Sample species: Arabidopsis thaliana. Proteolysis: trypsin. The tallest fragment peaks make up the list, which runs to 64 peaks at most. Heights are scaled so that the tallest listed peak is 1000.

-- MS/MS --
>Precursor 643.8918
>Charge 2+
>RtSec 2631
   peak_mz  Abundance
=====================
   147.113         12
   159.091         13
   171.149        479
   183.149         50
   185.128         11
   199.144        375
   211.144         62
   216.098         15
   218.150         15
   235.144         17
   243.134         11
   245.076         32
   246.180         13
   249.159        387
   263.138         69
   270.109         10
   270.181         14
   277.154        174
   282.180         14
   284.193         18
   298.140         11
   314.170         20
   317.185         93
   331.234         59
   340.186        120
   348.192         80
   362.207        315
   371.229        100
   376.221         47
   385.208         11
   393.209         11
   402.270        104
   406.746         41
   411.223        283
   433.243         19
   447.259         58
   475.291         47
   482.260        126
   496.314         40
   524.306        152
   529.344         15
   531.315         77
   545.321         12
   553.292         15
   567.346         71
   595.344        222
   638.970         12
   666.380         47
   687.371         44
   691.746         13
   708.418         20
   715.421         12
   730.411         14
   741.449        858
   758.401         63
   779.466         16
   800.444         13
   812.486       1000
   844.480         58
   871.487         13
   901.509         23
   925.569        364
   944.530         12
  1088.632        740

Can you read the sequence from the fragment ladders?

The precursor m/z of 643.8918 at charge 2+ translates to a neutral mass of 1285.769 Da.

The y series is read from the C-terminus and starts from water plus a proton (19.018):
y1 147.113: +128.095 = K
y2 218.150: +71.037 = A
y3 331.234: +113.084 = L/I
y4 402.270: +71.036 = A
y5 531.315: +129.045 = E
y7 741.449: +210.134 = a gap consistent with L/I + P
y8 812.486: +71.037 = A
y9 925.569: +113.083 = L/I
y10 1088.632: +163.063 = Y
From the final y ion to the full peptide (MH+): 198.14 = a gap consistent with V + V

b ions: N-terminus first, starting mass one proton (1.007):
b2 199.144: +198.137 = a gap consistent with V + V
b3 362.207: +163.063 = Y
b4 475.291: +113.084 = L/I

Together the steps give <198.137>YLA<210.134>EALAK, with each open stretch written as its mass. Read L as L or I.

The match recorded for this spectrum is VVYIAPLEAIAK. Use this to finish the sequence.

198.137 Da is VV, whose residues add up to 198.137.
210.134 Da is PL, whose residues add up to 210.137.
The whole peptide comes to 1285.765 Da, against 1285.769 measured.

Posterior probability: 99%
Peaks accounted for: {"y(1)": 147.113, "a(2)": 171.149, "internal-PL-CO": 183.149, "internal-IA": 185.128, "b(2)": 199.144, "internal-PL": 211.144, "y(2)": 218.150, "internal-VY-CO": 235.144, "internal-LE": 243.134, "internal-YI-CO": 249.159, "internal-VY": 263.138, "internal-YI": 277.154, "internal-IAP": 282.180, "internal-LEA": 314.170, "y(3)": 331.234, "internal-PLE": 340.186, "internal-YIA": 348.192, "b(3)": 362.207, "y(7)++": 371.229, "internal-VYI": 376.221, "internal-EAIA": 385.208, "y(4)": 402.270, "y(8)++": 406.746, "internal-APLE": 411.223, "internal-VYIA": 447.259, "b(4)": 475.291, "internal-PLEAI": 524.306, "y(5)": 531.315, "internal-PLEAIA": 595.344, "y(7)": 741.449, "y(8)": 812.486, "y(9)": 925.569, "y(10)": 1088.632}